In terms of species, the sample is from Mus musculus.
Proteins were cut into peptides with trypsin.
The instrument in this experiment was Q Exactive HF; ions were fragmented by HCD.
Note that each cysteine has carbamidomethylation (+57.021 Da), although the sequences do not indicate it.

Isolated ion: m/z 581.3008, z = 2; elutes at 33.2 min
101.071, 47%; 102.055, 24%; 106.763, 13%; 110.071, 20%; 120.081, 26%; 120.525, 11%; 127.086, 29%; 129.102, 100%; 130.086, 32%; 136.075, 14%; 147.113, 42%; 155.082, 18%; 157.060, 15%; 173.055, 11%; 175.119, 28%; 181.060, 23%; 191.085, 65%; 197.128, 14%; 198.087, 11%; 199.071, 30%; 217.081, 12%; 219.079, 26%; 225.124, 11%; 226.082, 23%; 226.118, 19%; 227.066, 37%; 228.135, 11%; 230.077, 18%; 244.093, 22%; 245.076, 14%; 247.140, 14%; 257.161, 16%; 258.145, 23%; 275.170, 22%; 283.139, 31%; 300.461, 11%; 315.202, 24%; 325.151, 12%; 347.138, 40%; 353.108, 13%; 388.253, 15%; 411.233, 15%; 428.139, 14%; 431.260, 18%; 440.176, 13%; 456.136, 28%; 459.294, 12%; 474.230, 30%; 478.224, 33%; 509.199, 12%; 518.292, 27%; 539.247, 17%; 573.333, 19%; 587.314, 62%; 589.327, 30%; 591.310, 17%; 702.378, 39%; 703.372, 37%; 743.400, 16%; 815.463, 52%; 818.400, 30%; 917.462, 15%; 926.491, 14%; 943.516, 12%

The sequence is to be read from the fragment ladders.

The precursor ion at m/z 581.3008 carries charge 2+, so its neutral mass is 1160.587 Da.

y series, read from the C-terminus, starting from water plus a proton (19.018):
y1 147.113: +128.095 = K
y2 275.170: +128.057 = Q
y3 388.253: +113.083 = L/I
y4 459.294: +71.041 = A
y5 573.333: +114.039 = N
y6 702.378: +129.045 = E
y7 815.463: +113.085 = L/I
y8 943.516: +128.053 = Q
Difference between MH+ and the last y ion: 218.08 = a mass that would fit A + M(+15.99), or M + S

b series from the N-terminal end, starting value H+ (1.007):
b2 219.079: +218.072 = a mass that would fit A + M(+15.99), or M + S
b3 347.138: +128.059 = Q

That gives [218.072]QLENALQK; these steps do not settle the rest. L is written for L/I.

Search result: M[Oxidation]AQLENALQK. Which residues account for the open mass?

- M[Oxidation]A: calculated 218.073, observed 218.072
The peptide's calculated mass is 1160.586 Da.

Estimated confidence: 0.99
Peak labels:
imm(Q) 101.071
imm(E) 102.055
y1-18 129.102
y1-17 130.086
y1 147.113
b2-64 155.082
a2 191.085
b2 219.079
y2-18 257.161
y2-17 258.145
y2 275.170
b3-64 283.139
b3 347.138
y3 388.253
y4 459.294
y5 573.333
y6 702.378
y7 815.463
y8-17 926.491
y8 943.516